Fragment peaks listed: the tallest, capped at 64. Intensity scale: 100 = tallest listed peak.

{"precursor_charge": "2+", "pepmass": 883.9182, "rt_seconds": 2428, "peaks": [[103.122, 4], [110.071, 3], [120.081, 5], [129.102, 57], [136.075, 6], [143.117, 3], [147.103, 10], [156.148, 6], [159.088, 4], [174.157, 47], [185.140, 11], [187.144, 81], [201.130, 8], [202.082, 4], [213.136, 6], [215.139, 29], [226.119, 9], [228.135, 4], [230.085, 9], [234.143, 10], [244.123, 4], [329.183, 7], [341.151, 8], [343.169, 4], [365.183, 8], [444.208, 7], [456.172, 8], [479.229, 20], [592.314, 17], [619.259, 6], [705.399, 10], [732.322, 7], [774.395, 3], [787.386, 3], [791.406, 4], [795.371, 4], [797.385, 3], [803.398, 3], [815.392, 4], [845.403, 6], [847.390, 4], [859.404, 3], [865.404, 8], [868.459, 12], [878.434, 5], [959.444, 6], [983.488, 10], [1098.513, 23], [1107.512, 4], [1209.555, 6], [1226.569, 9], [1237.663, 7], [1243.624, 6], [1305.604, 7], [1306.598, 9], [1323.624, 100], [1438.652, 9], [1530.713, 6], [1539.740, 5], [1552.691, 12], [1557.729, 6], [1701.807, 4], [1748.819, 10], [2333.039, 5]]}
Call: TINDPQDDYLLNMSK [near certain]
PTMs: none
Elemental formula: C75H119N19O28S
Error: +1.5 ppm
Bond coverage: 12 of 14
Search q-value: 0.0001
Measured neutral mass: 1765.822 Da
Peak identities:
1323.624 → y11
187.144 → a2
129.102 → y1-H2O
215.139 → b2
1098.513 → y9
479.229 → y4
592.314 → y5
868.459 → y7
1552.691 → y13
234.143 → y2
705.399 → y6
983.488 → y8
1306.598 → y11-NH3
1226.569 → y10
226.119 → int. PQ
1438.652 → y12
456.172 → int. DPQD
365.183 → y3
732.322 → int. PQDDYL
1305.604 → y11-H2O
444.208 → b4
329.183 → b3
1209.555 → y10-NH3
136.075 → imm. Y
228.135 → int. IN

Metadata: Peptides were produced with trypsin as the protease.